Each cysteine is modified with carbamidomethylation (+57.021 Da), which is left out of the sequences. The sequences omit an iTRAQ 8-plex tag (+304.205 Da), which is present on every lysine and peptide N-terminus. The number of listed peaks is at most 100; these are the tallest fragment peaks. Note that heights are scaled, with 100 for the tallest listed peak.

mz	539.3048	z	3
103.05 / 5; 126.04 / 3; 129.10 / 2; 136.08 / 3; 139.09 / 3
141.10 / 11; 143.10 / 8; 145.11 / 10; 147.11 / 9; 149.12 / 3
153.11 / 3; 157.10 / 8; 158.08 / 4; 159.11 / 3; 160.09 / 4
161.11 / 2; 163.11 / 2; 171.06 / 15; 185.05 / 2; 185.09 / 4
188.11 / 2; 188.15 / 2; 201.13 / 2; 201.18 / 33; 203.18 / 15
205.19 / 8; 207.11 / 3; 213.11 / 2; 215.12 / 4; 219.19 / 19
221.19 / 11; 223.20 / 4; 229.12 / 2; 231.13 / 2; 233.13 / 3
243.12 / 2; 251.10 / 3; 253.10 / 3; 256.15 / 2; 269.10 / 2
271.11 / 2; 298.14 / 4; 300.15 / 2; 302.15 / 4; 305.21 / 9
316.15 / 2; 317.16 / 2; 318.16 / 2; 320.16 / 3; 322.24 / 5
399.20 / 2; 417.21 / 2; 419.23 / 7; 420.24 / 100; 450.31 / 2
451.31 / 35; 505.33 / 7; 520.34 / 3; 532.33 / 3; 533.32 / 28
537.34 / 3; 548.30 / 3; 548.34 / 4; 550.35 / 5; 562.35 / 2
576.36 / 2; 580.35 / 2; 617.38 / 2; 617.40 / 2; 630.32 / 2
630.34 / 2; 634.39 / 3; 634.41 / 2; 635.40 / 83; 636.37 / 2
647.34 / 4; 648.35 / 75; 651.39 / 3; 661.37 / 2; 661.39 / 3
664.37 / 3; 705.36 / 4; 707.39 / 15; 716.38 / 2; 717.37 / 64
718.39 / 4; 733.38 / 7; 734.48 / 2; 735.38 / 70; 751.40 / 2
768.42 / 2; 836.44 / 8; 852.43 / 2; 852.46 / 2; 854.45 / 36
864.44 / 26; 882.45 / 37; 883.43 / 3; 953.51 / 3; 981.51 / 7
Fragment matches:
451.31 → y1
635.40 → y3
420.24 → b1
533.32 → b2
648.35 → b3
735.38 → b4
882.45 → b5
981.51 → b6
520.34 → y2-H2O
617.38 → y3-H2O
630.34 → b3-H2O
717.37 → b4-H2O
864.44 → b5-H2O
505.33 → a2
707.39 → a4
854.45 → a5
953.51 → a6
157.10 → int(PS-CO)
185.09 → int(PS)
229.12 → int(ID)
316.15 → int(IDS)
305.21 → tag ion
Putative peptide: DIDSFVPSK, probability 0.99
Modifications: only the fixed ones | Formula: C59[13C]14H118N16[15N]2O22 | Precursor mass error: -9.4 ppm | Share of listed intensity explained: 65% | Bonds covered: 7 of 8 | Protein match: Dihydrolipoyllysine-residue acetyltransferase component of pyruvate dehydrogenase complex, mitochondrial (Dlat, Q8BMF4) | Residues: 383-391 | Measured neutral mass: 1614.893 Da | Order taken from the database: P7-S8

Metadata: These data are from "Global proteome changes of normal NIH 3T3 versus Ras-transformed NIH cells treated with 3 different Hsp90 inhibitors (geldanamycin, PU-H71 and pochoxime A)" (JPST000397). The sample analysed here came from Mus musculus. Sample details: material: cultured fibroblast cells; time: 24 h treatment; medium: DMEM with 10% fetal bovine serum; mixed in run: normal NIH-3T3 and Ras-transformed NIH-3T3 cells treated with vehicle (DMSO), geldanamycin, PU-H71 or pochoxime A. Protein cleavage by trypsin. MS instrument: TripleTOF 5600.